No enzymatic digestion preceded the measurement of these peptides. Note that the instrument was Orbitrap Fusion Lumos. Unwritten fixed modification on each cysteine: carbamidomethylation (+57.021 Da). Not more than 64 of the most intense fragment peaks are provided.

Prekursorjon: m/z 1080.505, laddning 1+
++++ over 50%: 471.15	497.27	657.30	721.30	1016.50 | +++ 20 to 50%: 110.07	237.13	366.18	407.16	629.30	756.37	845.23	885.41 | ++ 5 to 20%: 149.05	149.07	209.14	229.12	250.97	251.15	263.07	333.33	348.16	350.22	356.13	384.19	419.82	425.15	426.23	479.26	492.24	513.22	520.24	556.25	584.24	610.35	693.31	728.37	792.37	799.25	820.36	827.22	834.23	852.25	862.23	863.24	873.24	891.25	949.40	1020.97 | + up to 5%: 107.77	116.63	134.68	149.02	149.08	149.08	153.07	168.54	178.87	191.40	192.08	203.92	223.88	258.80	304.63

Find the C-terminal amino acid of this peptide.
The residue is leucine or isoleucine (L/I).

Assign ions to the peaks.
497.27 is y4; 610.35 is y5 +I; 356.13 is b3 +(-17.03)-QPM(+15.99); 471.15 is b4 +D; 584.24 is b5 +I; 721.30 is b6 +H; 820.36 is b7 +V; 949.40 is b8 +E; 479.26 is y4-H2O; 407.16 is b4-CH4SO; 520.24 is b5-CH4SO; 657.30 is b6-CH4SO; 756.37 is b7-CH4SO; 885.41 is b8-CH4SO; 556.25 is a5; 693.31 is a6; 792.37 is a7; 1016.50 is parent-CH4SO; 350.22 is IHV internal; 366.18 is DIH internal; 513.22 is M(+15.99)DIH internal; 110.07 is imm(H)

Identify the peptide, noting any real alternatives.
(-17.03)-QPM(+15.99)DIHVEL
Est. probability: 99%
Alternatives: none in contention

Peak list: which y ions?
y4 and y5.